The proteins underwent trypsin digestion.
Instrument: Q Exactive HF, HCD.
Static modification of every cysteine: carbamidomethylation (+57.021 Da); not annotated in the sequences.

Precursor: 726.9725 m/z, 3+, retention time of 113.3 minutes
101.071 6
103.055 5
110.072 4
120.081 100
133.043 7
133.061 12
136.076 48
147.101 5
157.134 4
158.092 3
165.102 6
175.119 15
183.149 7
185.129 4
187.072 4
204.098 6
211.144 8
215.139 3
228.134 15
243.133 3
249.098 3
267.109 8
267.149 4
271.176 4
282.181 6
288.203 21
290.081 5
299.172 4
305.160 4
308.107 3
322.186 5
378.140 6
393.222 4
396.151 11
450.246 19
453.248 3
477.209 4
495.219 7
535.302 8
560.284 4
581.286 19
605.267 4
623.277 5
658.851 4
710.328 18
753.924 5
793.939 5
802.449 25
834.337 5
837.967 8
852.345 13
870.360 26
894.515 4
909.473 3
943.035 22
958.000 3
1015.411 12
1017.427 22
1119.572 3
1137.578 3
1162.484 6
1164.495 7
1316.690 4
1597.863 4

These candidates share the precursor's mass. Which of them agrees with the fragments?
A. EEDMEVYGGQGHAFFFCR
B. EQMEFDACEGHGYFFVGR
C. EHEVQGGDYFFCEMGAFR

Best fit: C
Per candidate, the matched b and y ions number 1 for A, 1 for B and 16 for C.

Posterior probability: 0.99
Ions assigned:
* 120.081 = Imm-F
* 136.076 = Imm-Y
* 870.360 = y7
* 1017.427 = y8
* 581.286 = y5
* 450.246 = y4
* 710.328 = y6
* 175.119 = y1
* 228.134 = internal-VQ
* 852.345 = b8
* 1015.411 = b9
* 396.151 = b3
* 267.109 = b2
* 1164.495 = y9
* 133.043 = Imm-C(cam)
* 495.219 = b4
* 1162.484 = b10
* 101.071 = Imm-Q
* 378.140 = b3-H2O
* 322.186 = y2
* 834.337 = b8-H2O
* 623.277 = b5
* 290.081 = internal-CE
* 477.209 = b4-H2O
* 305.160 = y2-NH3
* 605.267 = b5-H2O
* 110.072 = Imm-H
* 393.222 = y3
* 249.098 = b2-H2O
* 308.107 = internal-FC
* 158.092 = y1-NH3